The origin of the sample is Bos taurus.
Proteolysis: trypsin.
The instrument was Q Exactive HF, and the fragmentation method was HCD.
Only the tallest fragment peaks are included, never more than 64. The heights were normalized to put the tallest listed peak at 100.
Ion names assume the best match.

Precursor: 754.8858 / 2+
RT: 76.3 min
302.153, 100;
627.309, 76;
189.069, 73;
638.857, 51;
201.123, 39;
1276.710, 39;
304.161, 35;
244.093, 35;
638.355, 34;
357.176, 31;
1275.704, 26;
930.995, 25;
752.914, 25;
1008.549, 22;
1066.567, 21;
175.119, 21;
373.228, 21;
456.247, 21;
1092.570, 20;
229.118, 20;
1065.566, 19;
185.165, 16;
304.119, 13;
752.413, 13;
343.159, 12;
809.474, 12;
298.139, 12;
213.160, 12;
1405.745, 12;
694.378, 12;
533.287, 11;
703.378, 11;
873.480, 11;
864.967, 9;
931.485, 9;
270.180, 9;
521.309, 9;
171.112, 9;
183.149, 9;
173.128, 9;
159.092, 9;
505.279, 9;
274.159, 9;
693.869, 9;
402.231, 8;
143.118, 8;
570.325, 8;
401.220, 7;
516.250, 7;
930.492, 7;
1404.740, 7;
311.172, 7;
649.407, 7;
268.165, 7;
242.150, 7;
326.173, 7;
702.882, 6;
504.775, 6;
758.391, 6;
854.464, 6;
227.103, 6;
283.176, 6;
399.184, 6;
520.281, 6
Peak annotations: a2 = 201.123, b2 = 229.118, b3-H2O = 298.139, b4-H2O = 399.184, y4 = 520.281, y9 = 1092.570
Putative peptide: DLSTPAQYILMEK - 0.90
Molecular formula: C67H109N15O22S
Theoretical neutral mass: 1507.7592 Da
Intensity explained: 9%
Bond coverage: 3 of 12
From protein: Ras-related protein Rab-34 (RAB34, A0A3Q1LX70)
Location: 170-182
Protein's organism: Bos taurus
Residues whose order the peaks leave open: D1-L2, S3-T4, P5-I9, L10-K13
Another precursor seems to contribute: MGLVDQLVEPLGPGVKPPEER/3 at m/z 754.07, with y1 = 175.119, b2 = 189.069, b3 = 302.153, y2 = 304.161, b4 = 401.220, b5 = 516.250, y5 = 627.309, y9 = 1008.549, y10 = 1065.566, y12 = 1275.704, y13 = 1404.740